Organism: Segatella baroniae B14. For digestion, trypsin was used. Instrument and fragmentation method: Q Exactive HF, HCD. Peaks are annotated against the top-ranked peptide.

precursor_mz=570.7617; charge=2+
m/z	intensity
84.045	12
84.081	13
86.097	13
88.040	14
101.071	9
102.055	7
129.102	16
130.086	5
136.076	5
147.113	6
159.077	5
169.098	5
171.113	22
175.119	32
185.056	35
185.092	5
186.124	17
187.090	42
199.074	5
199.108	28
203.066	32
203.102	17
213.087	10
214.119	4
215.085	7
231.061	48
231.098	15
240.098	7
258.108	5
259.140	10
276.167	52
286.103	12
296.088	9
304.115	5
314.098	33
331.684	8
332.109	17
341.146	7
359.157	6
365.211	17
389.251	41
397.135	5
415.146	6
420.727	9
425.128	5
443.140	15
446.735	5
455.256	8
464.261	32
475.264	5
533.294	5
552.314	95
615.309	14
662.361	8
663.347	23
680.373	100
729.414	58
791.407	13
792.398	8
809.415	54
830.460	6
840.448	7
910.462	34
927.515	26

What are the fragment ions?
84.045 (immonium E-H2O), 86.097 (immonium L/I), 88.040 (a1), 101.071 (immonium Q), 102.055 (immonium E), 136.076 (immonium Y), 175.119 (y1), 203.066 (a2), 203.102 (internal TE-CO), 213.087 (internal TE-H2O), 231.061 (b2), 231.098 (internal TE), 240.098 (internal EQ-H2O), 258.108 (internal EQ), 259.140 (y2-NH3), 276.167 (y2), 304.115 (a3), 314.098 (b3-H2O), 331.684 (y5-H2O^2+), 332.109 (b3), 341.146 (internal TEQ-H2O), 359.157 (internal TEQ), 389.251 (y3), 443.140 (b4-H2O), 552.314 (y4), 662.361 (y5-H2O), 663.347 (y5-NH3), 680.373 (y5), 791.407 (y6-H2O), 809.415 (y6), 910.462 (y7)

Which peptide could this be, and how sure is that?
DDTEQYITR [almost certain]

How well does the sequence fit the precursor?
The error is -0.6 ppm relative to the theoretical m/z of 570.7620.

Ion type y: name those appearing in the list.
y1, y2, y3, y4, y5, y6 and y7.

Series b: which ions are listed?
b2 and b3.